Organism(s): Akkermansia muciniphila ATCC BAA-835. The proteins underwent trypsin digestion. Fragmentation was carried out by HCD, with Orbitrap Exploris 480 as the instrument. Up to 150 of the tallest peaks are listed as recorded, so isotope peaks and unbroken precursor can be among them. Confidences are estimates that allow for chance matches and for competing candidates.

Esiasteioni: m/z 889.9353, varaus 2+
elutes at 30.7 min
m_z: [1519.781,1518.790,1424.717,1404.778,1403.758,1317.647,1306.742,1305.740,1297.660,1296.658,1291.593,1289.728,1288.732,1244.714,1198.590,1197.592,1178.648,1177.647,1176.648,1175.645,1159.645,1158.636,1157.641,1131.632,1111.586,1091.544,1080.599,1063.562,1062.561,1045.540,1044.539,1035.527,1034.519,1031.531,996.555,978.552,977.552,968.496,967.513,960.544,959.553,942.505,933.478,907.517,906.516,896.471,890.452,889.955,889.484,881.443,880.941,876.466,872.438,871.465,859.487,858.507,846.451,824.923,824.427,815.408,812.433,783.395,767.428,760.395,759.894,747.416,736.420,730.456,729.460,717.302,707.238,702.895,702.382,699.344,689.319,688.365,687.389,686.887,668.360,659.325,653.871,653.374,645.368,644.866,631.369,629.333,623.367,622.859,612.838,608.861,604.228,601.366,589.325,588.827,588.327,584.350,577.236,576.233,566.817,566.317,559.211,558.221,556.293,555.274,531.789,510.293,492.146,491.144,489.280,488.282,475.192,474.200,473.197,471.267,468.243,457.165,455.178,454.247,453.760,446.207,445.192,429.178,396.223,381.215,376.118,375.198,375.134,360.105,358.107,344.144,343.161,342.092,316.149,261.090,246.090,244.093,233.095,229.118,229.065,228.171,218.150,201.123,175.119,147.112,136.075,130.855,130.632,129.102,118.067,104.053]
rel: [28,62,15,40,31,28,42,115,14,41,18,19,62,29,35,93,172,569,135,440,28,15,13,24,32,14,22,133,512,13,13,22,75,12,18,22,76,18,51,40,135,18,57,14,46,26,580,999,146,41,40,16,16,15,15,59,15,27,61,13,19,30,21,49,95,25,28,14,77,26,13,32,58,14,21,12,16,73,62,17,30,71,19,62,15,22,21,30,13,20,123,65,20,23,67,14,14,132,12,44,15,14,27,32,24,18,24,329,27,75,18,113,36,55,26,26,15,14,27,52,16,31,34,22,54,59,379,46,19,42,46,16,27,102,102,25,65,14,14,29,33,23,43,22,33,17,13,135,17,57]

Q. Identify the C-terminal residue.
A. R, that is, arginine.

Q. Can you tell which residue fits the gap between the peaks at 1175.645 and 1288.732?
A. Subtraction gives 113.087, which matches the residue mass of leucine or isoleucine (L/I) (113.084).

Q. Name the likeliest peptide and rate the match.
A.
1. MEDDIICTEKIIAER (99%)

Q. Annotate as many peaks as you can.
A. 104.05 = immonium M, 175.12 = y1, 201.12 = int DI-CO, 229.12 = int DI, 233.10 = a2, 261.09 = b2, 342.09 = int EDD-H2O, 344.14 = int DDI, 358.11 = b3-H2O, 360.11 = int EDD, 375.20 = y3, 376.12 = b3, 488.28 = y4, 491.14 = b4, 492.15 = b4 M+1, 531.79 = y9^2, 576.23 = a5, 577.24 = a5 M+1, 588.33 = y10^2, 588.83 = y10^2 M+1, 589.33 = y10^2 M+2, 601.37 = y5, 604.23 = b5, 644.87 = y11^2, 645.37 = y11^2 M+1, 702.38 = y12^2, 729.46 = y6, 759.89 = y13^2, 760.40 = y13^2 M+1, 815.41 = y14-H2O^2, 858.51 = y7, 959.55 = y8, 1045.54 = y9-NH3, 1062.56 = y9, 1063.56 = y9 M+1, 1157.64 = y10-H2O, 1158.64 = y10-H2O M+1, 1175.65 = y10, 1176.65 = y10 M+1, 1288.73 = y11, 1289.73 = y11 M+1, 1291.59 = b11, 1403.76 = y12, 1518.79 = y13, 1519.78 = y13 M+1
Probably mixed in: HRLIVATDAPGLQVYTGEYLPQAR [z=3] - 471.27 = y4, 584.35 = y5, 747.42 = y6, 906.52 = b8, 933.48 = y8, 977.55 = b9, 1131.63 = b11, 1197.59 = y10, 1244.71 = b12, 1296.66 = y11, 1424.72 = y12